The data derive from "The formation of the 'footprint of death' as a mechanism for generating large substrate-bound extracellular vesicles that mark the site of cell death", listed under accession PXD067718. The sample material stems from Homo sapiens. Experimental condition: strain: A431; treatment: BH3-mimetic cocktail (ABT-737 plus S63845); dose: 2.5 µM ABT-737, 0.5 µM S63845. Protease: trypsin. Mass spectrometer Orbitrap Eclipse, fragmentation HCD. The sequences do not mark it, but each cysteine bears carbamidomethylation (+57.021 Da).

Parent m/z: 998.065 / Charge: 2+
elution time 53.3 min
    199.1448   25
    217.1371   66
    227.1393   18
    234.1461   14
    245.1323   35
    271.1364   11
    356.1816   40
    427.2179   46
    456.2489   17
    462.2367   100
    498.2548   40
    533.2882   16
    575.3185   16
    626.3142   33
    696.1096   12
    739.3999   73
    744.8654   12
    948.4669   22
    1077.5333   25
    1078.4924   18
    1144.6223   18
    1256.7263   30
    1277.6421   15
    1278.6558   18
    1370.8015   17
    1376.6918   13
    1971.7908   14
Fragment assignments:
| m/z | ion |
|---|---|
| 234.1461 | y_2 +SK |
| 462.2367 | y_4 +PM |
| 575.3185 | y_5 +L |
| 1256.7263 | y_11 |
| 227.1393 | b_2 +[Acetyl]-AL |
| 356.1816 | b_3 +E |
| 427.2179 | b_4 +A |
| 498.2548 | b_5 +A |
| 626.3142 | b_6 +Q |
| 739.3999 | b_7 +I |
| 199.1448 | a_2 |
Best match: [Acetyl]-ALEAAQIIIDVLQLPMSK
ID confidence: 90%
Chemical formula: C90H155N21O27S
Calculated monoisotopic mass: 1994.1122 Da
Explained intensity: 57%
Backbone bonds with an ion: 9 of 17
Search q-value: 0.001
Source protein: Pseudouridine-5'-phosphatase (PUDP, Q08623)
Protein positions: 54-71
Organism: Homo sapiens